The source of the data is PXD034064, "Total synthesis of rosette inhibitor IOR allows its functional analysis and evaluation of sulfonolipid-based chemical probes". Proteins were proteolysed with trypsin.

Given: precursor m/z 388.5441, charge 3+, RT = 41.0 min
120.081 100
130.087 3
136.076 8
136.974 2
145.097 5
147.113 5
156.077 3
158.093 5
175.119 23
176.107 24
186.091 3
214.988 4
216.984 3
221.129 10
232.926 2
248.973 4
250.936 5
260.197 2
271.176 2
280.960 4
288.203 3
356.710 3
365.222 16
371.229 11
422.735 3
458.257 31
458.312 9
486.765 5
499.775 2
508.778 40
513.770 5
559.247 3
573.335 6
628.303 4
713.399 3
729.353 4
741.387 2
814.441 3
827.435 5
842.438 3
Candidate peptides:
- FTADRDGLLR (0.99)
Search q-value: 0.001 | Taxon: Echinicola pacifica | Residues the ladder does not order: G7-L8
Assigned peaks:
- immonium F, 120.08
- y9(2+), 508.78
- y8(2+), 458.26
- y1, 175.12
- y6(2+), 365.22
- a2, 221.13
- y4, 458.31
- y5, 573.34
- y7-NH3, 827.44
- y1-NH3, 158.09
- y7(2+), 422.74
- y6-NH3(2+), 356.71
- y2, 288.20
- y2-NH3, 271.18
- y9-H2O(2+), 499.78